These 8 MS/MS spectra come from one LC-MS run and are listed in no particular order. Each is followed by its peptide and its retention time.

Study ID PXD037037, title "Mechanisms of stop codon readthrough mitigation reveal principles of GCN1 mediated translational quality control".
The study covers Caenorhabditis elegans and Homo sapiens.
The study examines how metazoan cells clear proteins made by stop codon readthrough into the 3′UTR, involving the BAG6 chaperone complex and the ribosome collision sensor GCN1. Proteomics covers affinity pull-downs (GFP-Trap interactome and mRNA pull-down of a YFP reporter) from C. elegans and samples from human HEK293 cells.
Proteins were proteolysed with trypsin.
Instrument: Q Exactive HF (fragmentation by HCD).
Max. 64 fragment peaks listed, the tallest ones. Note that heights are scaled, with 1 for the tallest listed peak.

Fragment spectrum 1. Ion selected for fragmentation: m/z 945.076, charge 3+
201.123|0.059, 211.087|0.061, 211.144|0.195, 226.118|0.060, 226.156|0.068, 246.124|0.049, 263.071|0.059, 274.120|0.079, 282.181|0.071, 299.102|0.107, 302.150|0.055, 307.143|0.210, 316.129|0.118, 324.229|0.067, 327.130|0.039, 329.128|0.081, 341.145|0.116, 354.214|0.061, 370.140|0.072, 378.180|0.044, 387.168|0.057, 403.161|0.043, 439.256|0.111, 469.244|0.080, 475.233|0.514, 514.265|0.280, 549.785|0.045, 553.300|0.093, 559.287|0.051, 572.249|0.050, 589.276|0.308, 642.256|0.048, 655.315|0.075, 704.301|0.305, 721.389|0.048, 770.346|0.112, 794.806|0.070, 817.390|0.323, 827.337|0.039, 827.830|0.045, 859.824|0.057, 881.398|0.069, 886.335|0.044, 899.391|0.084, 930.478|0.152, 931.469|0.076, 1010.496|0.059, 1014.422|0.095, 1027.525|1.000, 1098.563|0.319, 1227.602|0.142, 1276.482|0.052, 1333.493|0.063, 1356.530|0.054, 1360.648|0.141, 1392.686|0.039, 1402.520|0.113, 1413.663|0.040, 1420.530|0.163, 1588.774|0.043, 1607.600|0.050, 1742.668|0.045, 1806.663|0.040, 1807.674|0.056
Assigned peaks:
mz,ion
211.144,int. PL
226.118,b4-H2O^2+
226.156,b2
246.124,int. SW-CO
263.071,int. DM(+15.99)
274.120,int. SW
282.181,int. APL
307.143,y2
316.129,int. WE
324.229,int. PLI
327.130,int. DNP
329.128,int. PAC(+57.02)
341.145,int. PQD
354.214,b3
378.180,y3
387.168,int. WEA
403.161,int. SWE
439.256,int. PLID
469.244,b4
475.233,y4
514.265,y9^2+
549.785,y10^2+
553.300,int. PLIDN
572.249,y5-NH3
589.276,y5
642.256,int. PQDWD
655.315,b5
704.301,y6
770.346,b6
794.806,b13-H2O^2+
817.390,y7
827.337,y21^3+
859.824,b14-NH3^2+
899.391,b7
930.478,y8
1010.496,y9-NH3
1014.422,b8
1027.525,y9
1098.563,y10
1227.602,y11
1276.482,b10
1333.493,b11
1356.530,b12-CH4SO
1402.520,b12-H2O
1420.530,b12
Proposed peptide: KPQDWDEDM(+15.99)DGSWEAPLIDNPAC(+57.02)K
Est. probability: 0.99
Recorded at 121.9 min

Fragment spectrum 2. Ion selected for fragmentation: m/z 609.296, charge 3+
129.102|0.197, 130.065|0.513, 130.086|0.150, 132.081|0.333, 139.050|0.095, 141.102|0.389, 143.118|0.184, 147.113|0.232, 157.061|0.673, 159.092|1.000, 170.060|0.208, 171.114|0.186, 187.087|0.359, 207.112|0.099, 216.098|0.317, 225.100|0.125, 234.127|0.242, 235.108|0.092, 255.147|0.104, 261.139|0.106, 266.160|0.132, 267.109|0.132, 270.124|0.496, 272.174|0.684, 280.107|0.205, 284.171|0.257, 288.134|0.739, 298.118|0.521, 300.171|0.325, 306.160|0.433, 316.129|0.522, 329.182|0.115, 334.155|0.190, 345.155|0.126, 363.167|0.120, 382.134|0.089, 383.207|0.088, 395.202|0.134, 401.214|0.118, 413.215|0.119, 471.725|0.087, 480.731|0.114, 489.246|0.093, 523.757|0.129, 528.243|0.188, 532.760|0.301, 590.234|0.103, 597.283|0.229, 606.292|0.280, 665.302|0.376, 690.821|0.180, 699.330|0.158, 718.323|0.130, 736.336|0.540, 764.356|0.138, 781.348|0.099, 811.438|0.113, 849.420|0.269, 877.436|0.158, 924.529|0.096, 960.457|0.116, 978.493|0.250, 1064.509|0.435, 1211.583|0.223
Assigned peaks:
mz,ion
129.102,y1-H2O
130.086,y1-NH3
147.113,y1
159.092,imm W
207.112,y3^2+
216.098,int. SQ
235.108,int. FS
266.160,y2-H2O
267.109,int. EH
272.174,int. WI-CO
284.171,y2
288.134,a2
298.118,b2-H2O
300.171,int. WI
306.160,int. WF-CO
316.129,b2
329.182,int. SQI
334.155,int. WF
345.155,int. FSQ-H2O
363.167,int. FSQ
382.134,int. HDE
395.202,y3-H2O
401.214,a3
413.215,y3
480.731,y8-NH3^2+
489.246,y8^2+
523.757,y9-H2O^2+
528.243,y4
532.760,y9^2+
597.283,b4-H2O
606.292,y10^2+
665.302,y5
690.821,y11-NH3^2+
699.330,y11^2+
718.323,y6-H2O
736.336,y6
849.420,y7
960.457,y8-NH3
1064.509,y9
1211.583,y10
Proposed peptide: EWIWFSQIAHDEHK
Est. probability: 0.99
Recorded at 128.1 min

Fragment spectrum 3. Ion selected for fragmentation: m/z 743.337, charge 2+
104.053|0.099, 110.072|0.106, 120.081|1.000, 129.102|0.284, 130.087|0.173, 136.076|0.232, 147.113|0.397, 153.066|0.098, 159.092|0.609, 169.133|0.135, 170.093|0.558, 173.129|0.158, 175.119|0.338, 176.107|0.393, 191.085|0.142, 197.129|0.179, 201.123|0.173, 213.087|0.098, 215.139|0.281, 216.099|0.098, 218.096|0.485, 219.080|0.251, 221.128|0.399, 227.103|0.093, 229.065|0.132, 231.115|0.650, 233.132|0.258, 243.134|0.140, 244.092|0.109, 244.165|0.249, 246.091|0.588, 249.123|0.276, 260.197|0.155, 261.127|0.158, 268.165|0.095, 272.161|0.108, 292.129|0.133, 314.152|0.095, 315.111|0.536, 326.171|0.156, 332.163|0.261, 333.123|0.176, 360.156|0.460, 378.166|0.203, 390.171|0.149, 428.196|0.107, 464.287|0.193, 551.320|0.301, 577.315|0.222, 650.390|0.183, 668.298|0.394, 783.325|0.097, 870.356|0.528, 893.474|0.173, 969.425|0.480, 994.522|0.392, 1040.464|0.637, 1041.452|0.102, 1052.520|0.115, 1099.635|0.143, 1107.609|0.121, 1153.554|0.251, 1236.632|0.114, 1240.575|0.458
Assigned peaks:
mz,ion
104.053,imm M
120.081,imm F
159.092,imm W
173.129,int. SL-CO
175.119,y1
191.085,int. MS-CO
201.123,int. SL
218.096,a2
219.080,int. MS
229.065,b2-NH3
246.091,b2
272.161,int. SLA
314.152,int. MSL-H2O
315.111,b3-H2O
332.163,int. MSL
333.123,b3
428.196,b4-H2O
668.298,y4
783.325,y5
870.356,y6
969.425,y7
1040.464,y8
1153.554,y9
1240.575,y10
Proposed peptide: NMSLAVSDC(+57.02)FWR
Est. probability: 0.99
Probable second peptide in the scan: FTEITNEVSGFIK (2+), giving y1 147.113, b2 249.123, y2 260.197, b3 378.166, y4 464.287, y5 551.320, y6 650.390, y8 893.474, y9 994.522, y10 1107.609
Recorded at 135.0 min

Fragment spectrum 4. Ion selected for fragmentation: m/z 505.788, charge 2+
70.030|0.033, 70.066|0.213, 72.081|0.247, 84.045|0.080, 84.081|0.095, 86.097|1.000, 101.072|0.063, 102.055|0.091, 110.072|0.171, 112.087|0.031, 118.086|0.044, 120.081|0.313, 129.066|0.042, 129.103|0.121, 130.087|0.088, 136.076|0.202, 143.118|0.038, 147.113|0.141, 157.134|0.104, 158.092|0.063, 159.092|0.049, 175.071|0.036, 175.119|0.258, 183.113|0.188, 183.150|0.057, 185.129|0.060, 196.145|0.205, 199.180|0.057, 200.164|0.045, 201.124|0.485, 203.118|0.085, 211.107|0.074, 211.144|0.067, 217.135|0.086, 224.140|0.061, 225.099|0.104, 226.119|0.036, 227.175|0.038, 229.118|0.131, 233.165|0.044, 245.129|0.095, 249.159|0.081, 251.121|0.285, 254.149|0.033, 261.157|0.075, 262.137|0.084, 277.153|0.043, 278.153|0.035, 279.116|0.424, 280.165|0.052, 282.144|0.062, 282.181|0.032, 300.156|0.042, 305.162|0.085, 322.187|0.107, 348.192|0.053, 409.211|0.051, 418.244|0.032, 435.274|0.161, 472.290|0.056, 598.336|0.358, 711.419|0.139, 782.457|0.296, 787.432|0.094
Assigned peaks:
mz,ion
72.081,imm V
84.045,imm E-H2O
86.097,imm L/I
102.055,a1
112.087,imm R-NH3
120.081,imm F
136.076,imm Y
157.134,int. AL-CO
158.092,y1-NH3
175.119,y1
185.129,int. AL
201.124,a2
211.107,b2-H2O
229.118,b2
249.159,int. LY-CO
277.153,int. LY
282.144,b3-H2O
300.156,b3
305.162,y2-NH3
322.187,y2
348.192,int. ALY
418.244,y3-NH3
435.274,y3
598.336,y4
711.419,y5
782.457,y6
Proposed peptide: EVALYLFR
Est. probability: 0.99
Recorded at 130.0 min

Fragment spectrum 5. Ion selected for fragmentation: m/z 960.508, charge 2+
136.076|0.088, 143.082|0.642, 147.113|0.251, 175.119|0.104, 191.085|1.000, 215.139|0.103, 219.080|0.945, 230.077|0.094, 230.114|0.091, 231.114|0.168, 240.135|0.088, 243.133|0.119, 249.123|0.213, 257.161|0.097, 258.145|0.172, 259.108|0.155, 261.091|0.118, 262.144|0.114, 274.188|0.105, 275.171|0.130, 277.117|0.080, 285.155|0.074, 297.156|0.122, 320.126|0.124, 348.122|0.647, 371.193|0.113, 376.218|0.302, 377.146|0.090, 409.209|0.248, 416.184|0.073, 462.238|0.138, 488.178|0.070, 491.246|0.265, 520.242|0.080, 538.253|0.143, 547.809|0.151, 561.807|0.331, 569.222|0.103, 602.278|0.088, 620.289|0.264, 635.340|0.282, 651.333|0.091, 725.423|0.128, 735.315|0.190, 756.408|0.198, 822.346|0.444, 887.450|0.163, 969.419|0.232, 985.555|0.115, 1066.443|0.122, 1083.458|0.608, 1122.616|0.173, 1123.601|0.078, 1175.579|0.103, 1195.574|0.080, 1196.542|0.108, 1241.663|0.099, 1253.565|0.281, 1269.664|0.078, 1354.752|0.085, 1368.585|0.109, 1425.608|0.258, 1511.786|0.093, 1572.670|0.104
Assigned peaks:
mz,ion
136.076,imm Y
147.113,y1
215.139,a2
243.133,b2
262.144,y2
371.193,b3
409.209,y3
520.242,y4-H2O
538.253,y4
561.807,b9^2+
635.340,b10^2+
651.333,y5
725.423,b6
756.408,b12^2+
887.450,b14^2+
985.555,b8
1122.616,b9
1195.574,y9
1269.664,b10
1511.786,b12
Proposed peptide: IEQVVRPYHFLEFDK
Est. probability: 0.99
Probable second peptide in the scan: SMEFGDGINFSDEDTQK (2+), giving b2 219.080, y2 275.171, b3 348.122, y3 376.218, y4 491.246, y5 620.289, y6 735.315, y7 822.346, y8 969.419, y9 1083.458, y10 1196.542, y11 1253.565, y12 1368.585, y13 1425.608
Recorded at 112.9 min

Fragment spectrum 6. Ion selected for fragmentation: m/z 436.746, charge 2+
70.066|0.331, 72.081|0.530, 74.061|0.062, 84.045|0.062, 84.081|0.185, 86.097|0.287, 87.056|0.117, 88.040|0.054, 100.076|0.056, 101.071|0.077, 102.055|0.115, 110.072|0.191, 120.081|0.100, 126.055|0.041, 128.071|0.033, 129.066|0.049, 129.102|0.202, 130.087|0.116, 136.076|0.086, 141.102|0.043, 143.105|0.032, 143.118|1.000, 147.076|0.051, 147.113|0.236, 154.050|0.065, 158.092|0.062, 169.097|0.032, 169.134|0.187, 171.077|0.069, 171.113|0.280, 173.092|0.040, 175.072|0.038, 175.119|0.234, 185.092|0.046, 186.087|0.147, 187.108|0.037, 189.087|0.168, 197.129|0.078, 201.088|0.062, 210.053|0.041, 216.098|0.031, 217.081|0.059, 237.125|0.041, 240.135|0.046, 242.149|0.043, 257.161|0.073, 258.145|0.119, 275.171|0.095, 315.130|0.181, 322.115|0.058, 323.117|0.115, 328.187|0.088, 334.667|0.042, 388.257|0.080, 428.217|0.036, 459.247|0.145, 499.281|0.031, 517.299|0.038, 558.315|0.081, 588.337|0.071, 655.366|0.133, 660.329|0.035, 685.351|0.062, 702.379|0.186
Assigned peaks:
mz,ion
72.081,imm V
84.045,imm E-H2O
84.081,imm K-NH3
86.097,imm L/I
87.056,imm N
101.071,imm Q
102.055,imm E
129.102,y1-H2O
130.087,y1-NH3
143.118,a2
147.113,y1
158.092,int. NA-CO
171.113,b2
173.092,int. AE-CO
186.087,int. NA
201.088,int. AE
242.149,int. LQ
257.161,a3
258.145,y2-NH3
275.171,y2
315.130,int. NAE
388.257,y3
428.217,int. NAEL
517.299,y4
588.337,y5
685.351,y6-NH3
702.379,y6
Proposed peptide: AVNAELQK
Est. probability: 0.99
Recorded at 23.8 min

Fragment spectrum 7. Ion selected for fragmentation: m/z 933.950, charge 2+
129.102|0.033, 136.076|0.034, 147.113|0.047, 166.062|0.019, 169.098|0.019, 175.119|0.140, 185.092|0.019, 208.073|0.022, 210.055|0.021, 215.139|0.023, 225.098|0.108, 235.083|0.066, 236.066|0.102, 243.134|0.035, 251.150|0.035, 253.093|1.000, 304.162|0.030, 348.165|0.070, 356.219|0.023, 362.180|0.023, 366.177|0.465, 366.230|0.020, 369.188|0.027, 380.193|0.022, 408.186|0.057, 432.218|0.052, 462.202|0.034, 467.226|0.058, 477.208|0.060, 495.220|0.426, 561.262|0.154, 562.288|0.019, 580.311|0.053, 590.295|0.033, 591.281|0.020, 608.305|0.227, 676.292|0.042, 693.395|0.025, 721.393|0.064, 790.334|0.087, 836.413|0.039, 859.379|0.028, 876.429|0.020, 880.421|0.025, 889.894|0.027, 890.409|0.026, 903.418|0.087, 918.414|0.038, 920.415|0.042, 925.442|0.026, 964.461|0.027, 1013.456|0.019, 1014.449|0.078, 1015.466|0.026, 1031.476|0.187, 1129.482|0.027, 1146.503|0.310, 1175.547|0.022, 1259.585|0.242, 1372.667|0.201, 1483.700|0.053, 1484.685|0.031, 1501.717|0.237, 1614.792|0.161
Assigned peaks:
mz,ion
175.119,y1
215.139,int. LE-CO
225.098,a2
235.083,b2-H2O
243.134,int. LE
251.150,int. HL
253.093,b2
304.162,y2
348.165,b3-H2O
356.219,int. LEL
362.180,int. HLE-H2O
366.177,b3
380.193,int. HLE
432.218,y3
467.226,a4
477.208,b4-H2O
495.220,b4
561.262,y4
580.311,a5
590.295,b5-H2O
608.305,b5
676.292,y5
693.395,a6
721.393,b6
790.334,y6
836.413,b7
876.429,y14^2+
903.418,y7
925.442,precursor-NH3^2+
964.461,b8
1013.456,y8-H2O
1014.449,y8-NH3
1031.476,y8
1129.482,y9-NH3
1146.503,y9
1259.585,y10
1372.667,y11
1483.700,y12-H2O
1484.685,y12-NH3
1501.717,y12
1614.792,y13
Proposed peptide: DHLELIDQLNDEQER
Est. probability: 0.99
Recorded at 103.9 min

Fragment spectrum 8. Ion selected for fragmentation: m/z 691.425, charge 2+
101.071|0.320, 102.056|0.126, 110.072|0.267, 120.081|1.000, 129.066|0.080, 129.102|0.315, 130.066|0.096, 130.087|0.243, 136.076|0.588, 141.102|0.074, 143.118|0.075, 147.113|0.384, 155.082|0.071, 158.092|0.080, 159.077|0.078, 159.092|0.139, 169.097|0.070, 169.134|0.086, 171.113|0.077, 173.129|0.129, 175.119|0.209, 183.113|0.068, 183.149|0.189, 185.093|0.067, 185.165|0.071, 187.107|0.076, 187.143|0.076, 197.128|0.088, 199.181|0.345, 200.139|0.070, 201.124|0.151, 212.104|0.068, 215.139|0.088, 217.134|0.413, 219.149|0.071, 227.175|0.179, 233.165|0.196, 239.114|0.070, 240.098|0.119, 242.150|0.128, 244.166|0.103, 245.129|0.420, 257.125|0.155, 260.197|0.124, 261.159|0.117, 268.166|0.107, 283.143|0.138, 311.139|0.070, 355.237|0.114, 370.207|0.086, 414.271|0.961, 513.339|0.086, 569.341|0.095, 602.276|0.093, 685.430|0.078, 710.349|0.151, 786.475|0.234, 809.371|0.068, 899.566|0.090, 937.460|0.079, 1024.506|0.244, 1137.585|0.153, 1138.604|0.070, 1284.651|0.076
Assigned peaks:
mz,ion
101.071,imm Q
129.102,y1-H2O
130.087,y1-NH3
147.113,y1
199.181,a2
227.175,b2
260.197,y2
268.166,int. AVP
355.237,b3
370.207,int. LQQ
414.271,y4
513.339,y5
569.341,y11-H2O^2+
685.430,y7
786.475,y8
899.566,y9
Proposed peptide: LLQQITTAVPGLK
Est. probability: 0.99
Recorded at 126.6 min